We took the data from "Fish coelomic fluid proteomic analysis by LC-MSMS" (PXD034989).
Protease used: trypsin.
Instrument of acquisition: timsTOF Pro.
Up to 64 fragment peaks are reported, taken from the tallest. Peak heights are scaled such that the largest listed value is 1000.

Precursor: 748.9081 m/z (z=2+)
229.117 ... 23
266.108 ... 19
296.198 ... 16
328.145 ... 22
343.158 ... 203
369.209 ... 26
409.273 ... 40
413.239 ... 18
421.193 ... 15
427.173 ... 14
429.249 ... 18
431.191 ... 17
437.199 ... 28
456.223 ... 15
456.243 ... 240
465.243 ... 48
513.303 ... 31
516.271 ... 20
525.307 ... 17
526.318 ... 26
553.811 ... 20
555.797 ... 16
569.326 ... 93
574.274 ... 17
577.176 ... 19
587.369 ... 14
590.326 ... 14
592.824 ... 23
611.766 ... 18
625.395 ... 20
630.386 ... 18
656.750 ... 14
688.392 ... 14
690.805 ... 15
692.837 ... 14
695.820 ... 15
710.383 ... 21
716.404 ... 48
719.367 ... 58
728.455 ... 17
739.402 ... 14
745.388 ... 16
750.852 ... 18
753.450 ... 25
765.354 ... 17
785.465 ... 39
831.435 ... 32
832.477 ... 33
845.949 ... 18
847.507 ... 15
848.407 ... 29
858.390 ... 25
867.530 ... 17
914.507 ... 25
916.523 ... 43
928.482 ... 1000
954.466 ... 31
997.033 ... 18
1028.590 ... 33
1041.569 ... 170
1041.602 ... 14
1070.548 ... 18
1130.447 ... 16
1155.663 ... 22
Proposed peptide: DLNLIPDEILWR
Confidence: very high
Modifications: none | Chemical formula: C69H109N17O20 | Calculated monoisotopic mass: 1495.8035 Da | Intensity explained: 60% | Bond coverage: 7 of 11 | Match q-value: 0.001 | Source protein: Asparagine synthetase [glutamine-hydrolyzing] (asns, A0A8C9X3P1) | Location: 454-465 | Measured neutral mass: 1495.802 Da
Peak annotations: 229.117 is b2; 343.158 is b3; 456.243 is b4; 569.326 is b5; 587.369 is y4; 716.404 is y5; 831.435 is y6; 928.482 is y7; 1041.569 is y8